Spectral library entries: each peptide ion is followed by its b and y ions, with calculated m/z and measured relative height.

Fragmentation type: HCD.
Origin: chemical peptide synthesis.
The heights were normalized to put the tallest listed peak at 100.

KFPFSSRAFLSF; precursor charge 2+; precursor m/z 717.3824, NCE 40
mass:166.0863; abundance:25; annotation:y(1)
mass:253.1183; abundance:17; annotation:y(2)
mass:276.1707; abundance:14; annotation:b(2)
mass:579.8007; abundance:1; annotation:y(10)^2
mass:740.4090; abundance:3; annotation:y(6)
mass:827.4410; abundance:8; annotation:y(7)
mass:914.4730; abundance:40; annotation:y(8)
mass:1061.5415; abundance:35; annotation:y(9)
mass:1158.5942; abundance:100; annotation:y(10)
mass:1305.6626; abundance:9; annotation:y(11)

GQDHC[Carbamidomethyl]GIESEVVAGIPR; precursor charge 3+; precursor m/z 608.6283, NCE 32
mass:175.1190; abundance:5; annotation:y(1)
mass:186.0873; abundance:2; annotation:b(2)
mass:257.1608; abundance:1; annotation:y(5)^2
mass:272.1717; abundance:14; annotation:y(2)
mass:301.1143; abundance:1; annotation:b(3)
mass:306.6950; abundance:2; annotation:y(6)^2
mass:328.1163; abundance:3; annotation:b(6)^2
mass:384.6583; abundance:1; annotation:b(7)^2
mass:385.2558; abundance:5; annotation:y(3)
mass:438.1732; abundance:3; annotation:b(4)
mass:442.2773; abundance:78; annotation:y(4)
mass:449.1796; abundance:4; annotation:b(8)^2
mass:492.6956; abundance:5; annotation:b(9)^2
mass:513.3143; abundance:100; annotation:y(5)
mass:557.2169; abundance:11; annotation:b(10)^2
mass:598.2038; abundance:4; annotation:b(5)
mass:606.7511; abundance:5; annotation:b(11)^2
mass:612.3828; abundance:76; annotation:y(6)
mass:655.2253; abundance:4; annotation:b(6)
mass:711.4512; abundance:21; annotation:y(7)
mass:768.3093; abundance:17; annotation:b(7)
mass:840.4938; abundance:3; annotation:y(8)
mass:897.3519; abundance:18; annotation:b(8)
mass:927.5258; abundance:6; annotation:y(9)
mass:984.3840; abundance:6; annotation:b(9)
mass:1056.5684; abundance:1; annotation:y(10)
mass:1113.4265; abundance:28; annotation:b(10)
mass:1212.4950; abundance:14; annotation:b(11)
mass:1311.5634; abundance:1; annotation:b(12)

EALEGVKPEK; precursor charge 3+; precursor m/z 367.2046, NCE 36
mass:147.1128; abundance:27; annotation:y(1)
mass:187.1077; abundance:1; annotation:y(3)^2
mass:201.0870; abundance:2; annotation:b(2)
mass:251.1552; abundance:2; annotation:y(4)^2
mass:276.1554; abundance:15; annotation:y(2)
mass:300.6894; abundance:2; annotation:y(5)^2
mass:314.1711; abundance:1; annotation:b(3)
mass:329.2001; abundance:8; annotation:y(6)^2
mass:373.2082; abundance:100; annotation:y(3)
mass:393.7214; abundance:2; annotation:y(7)^2
mass:450.2635; abundance:1; annotation:y(8)^2
mass:501.3031; abundance:21; annotation:y(4)
mass:600.3715; abundance:2; annotation:y(5)
mass:657.3930; abundance:12; annotation:y(6)
mass:786.4356; abundance:7; annotation:y(7)

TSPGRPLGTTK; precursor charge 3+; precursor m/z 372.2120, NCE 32
mass:147.1128; abundance:46; annotation:y(1)
mass:189.0870; abundance:42; annotation:b(2)
mass:248.1605; abundance:26; annotation:y(2)
mass:308.6869; abundance:1; annotation:y(6)^2
mass:349.2082; abundance:5; annotation:y(3)
mass:355.2032; abundance:1; annotation:b(7)^2
mass:386.7374; abundance:1; annotation:y(7)^2
mass:406.2296; abundance:11; annotation:y(4)
mass:415.2481; abundance:41; annotation:y(8)^2
mass:434.2378; abundance:2; annotation:b(9)^2
mass:463.7745; abundance:100; annotation:y(9)^2
mass:507.2906; abundance:10; annotation:y(10)^2
mass:519.3137; abundance:2; annotation:y(5)
mass:616.3665; abundance:14; annotation:y(6)
mass:709.3992; abundance:1; annotation:b(7)
mass:766.4206; abundance:2; annotation:b(8)
mass:772.4676; abundance:1; annotation:y(7)
mass:829.4890; abundance:9; annotation:y(8)

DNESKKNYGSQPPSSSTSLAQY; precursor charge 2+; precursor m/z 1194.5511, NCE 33
mass:182.0812; abundance:5; annotation:y(1)
mass:230.0771; abundance:24; annotation:b(2)
mass:310.1397; abundance:26; annotation:y(2)
mass:359.1198; abundance:23; annotation:b(3)
mass:381.1768; abundance:12; annotation:y(3)
mass:446.1518; abundance:17; annotation:b(4)
mass:494.2609; abundance:3; annotation:y(4)
mass:581.2930; abundance:3; annotation:y(5)
mass:626.2836; abundance:17; annotation:b(11)^2
mass:674.8101; abundance:2; annotation:b(12)^2
mass:682.3406; abundance:2; annotation:y(6)
mass:702.3417; abundance:21; annotation:b(6)
mass:723.3364; abundance:1; annotation:b(13)^2
mass:766.8524; abundance:1; annotation:b(14)^2
mass:769.3727; abundance:3; annotation:y(7)
mass:816.3846; abundance:13; annotation:b(7)
mass:853.8845; abundance:3; annotation:b(16)^2
mass:856.4047; abundance:3; annotation:y(8)
mass:904.4083; abundance:5; annotation:b(17)^2
mass:943.4367; abundance:2; annotation:y(9)
mass:947.9243; abundance:4; annotation:b(18)^2
mass:979.4479; abundance:17; annotation:b(8)
mass:1004.4664; abundance:8; annotation:b(19)^2
mass:1036.4694; abundance:6; annotation:b(9)
mass:1039.9849; abundance:9; annotation:b(20)^2
mass:1040.4895; abundance:24; annotation:y(10)
mass:1104.0142; abundance:6; annotation:b(21)^2
mass:1123.5015; abundance:9; annotation:b(10)
mass:1137.0377; abundance:3; annotation:y(21)^2
mass:1137.5422; abundance:100; annotation:y(11)
mass:1251.5601; abundance:46; annotation:b(11)
mass:1348.6128; abundance:3; annotation:b(12)

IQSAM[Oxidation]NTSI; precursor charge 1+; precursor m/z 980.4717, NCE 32
mass:219.1339; abundance:12; annotation:y(2)
mass:242.1499; abundance:100; annotation:b(2)
mass:320.1816; abundance:6; annotation:y(3)
mass:329.1819; abundance:62; annotation:b(3)
mass:400.2191; abundance:35; annotation:b(4)
mass:434.2245; abundance:10; annotation:y(4)
mass:547.2545; abundance:39; annotation:b(5)
mass:581.2599; abundance:34; annotation:y(5)
mass:661.2974; abundance:19; annotation:b(6)
mass:739.3291; abundance:12; annotation:y(7)
mass:762.3451; abundance:22; annotation:b(7)
mass:849.3771; abundance:13; annotation:b(8)

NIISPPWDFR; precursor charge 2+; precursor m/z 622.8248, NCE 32
mass:175.1190; abundance:5; annotation:y(1)
mass:228.1343; abundance:82; annotation:b(2)
mass:322.1874; abundance:47; annotation:y(2)
mass:341.2183; abundance:21; annotation:b(3)
mass:360.6768; abundance:6; annotation:y(5)^2
mass:409.2032; abundance:42; annotation:y(6)^2
mass:428.2504; abundance:5; annotation:b(4)
mass:437.2143; abundance:2; annotation:y(3)
mass:452.7192; abundance:1; annotation:y(7)^2
mass:623.2936; abundance:5; annotation:y(4)
mass:720.3464; abundance:19; annotation:y(5)
mass:817.3992; abundance:75; annotation:y(6)
mass:904.4312; abundance:100; annotation:y(7)
mass:1017.5153; abundance:96; annotation:y(8)
mass:1130.5994; abundance:1; annotation:y(9)

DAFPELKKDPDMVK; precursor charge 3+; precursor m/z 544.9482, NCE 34
mass:147.1128; abundance:37; annotation:y(1)
mass:187.0713; abundance:48; annotation:b(2)
mass:246.1812; abundance:15; annotation:y(2)
mass:295.1544; abundance:6; annotation:y(5)^2
mass:334.1397; abundance:7; annotation:b(3)
mass:352.6678; abundance:1; annotation:y(6)^2
mass:377.2217; abundance:16; annotation:y(3)
mass:416.7153; abundance:2; annotation:y(7)^2
mass:480.7628; abundance:4; annotation:y(8)^2
mass:492.2487; abundance:2; annotation:y(4)
mass:522.7717; abundance:1; annotation:b(9)^2
mass:537.3048; abundance:14; annotation:y(9)^2
mass:571.2980; abundance:2; annotation:b(10)^2
mass:589.3014; abundance:55; annotation:y(5)
mass:601.8261; abundance:11; annotation:y(10)^2
mass:650.3525; abundance:100; annotation:y(11)^2
mass:704.3284; abundance:8; annotation:y(6)
mass:723.8867; abundance:25; annotation:y(12)^2
mass:759.4053; abundance:2; annotation:y(13)^2
mass:832.4233; abundance:11; annotation:y(7)
mass:929.5091; abundance:1; annotation:b(8)
mass:960.5182; abundance:6; annotation:y(8)
mass:1073.6023; abundance:5; annotation:y(9)
mass:1202.6449; abundance:1; annotation:y(10)

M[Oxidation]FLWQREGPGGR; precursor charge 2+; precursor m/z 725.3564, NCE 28
mass:175.1190; abundance:48; annotation:y(1)
mass:295.1111; abundance:18; annotation:b(2)
mass:386.2146; abundance:20; annotation:y(4)
mass:408.1952; abundance:46; annotation:b(3)
mass:443.2361; abundance:100; annotation:y(5)
mass:532.7527; abundance:22; annotation:b(8)^2
mass:572.2787; abundance:27; annotation:y(6)
mass:651.8387; abundance:50; annotation:y(11)^2
mass:1007.4767; abundance:48; annotation:b(7)
mass:1064.4982; abundance:35; annotation:b(8)

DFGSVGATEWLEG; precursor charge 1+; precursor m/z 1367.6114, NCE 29
mass:504.2453; abundance:41; annotation:y(4)
mass:563.2460; abundance:34; annotation:b(6)
mass:634.2831; abundance:47; annotation:b(7)
mass:735.3308; abundance:43; annotation:b(8)
mass:864.3734; abundance:48; annotation:b(9)
mass:1050.4528; abundance:100; annotation:b(10)
mass:1163.5367; abundance:53; annotation:b(11)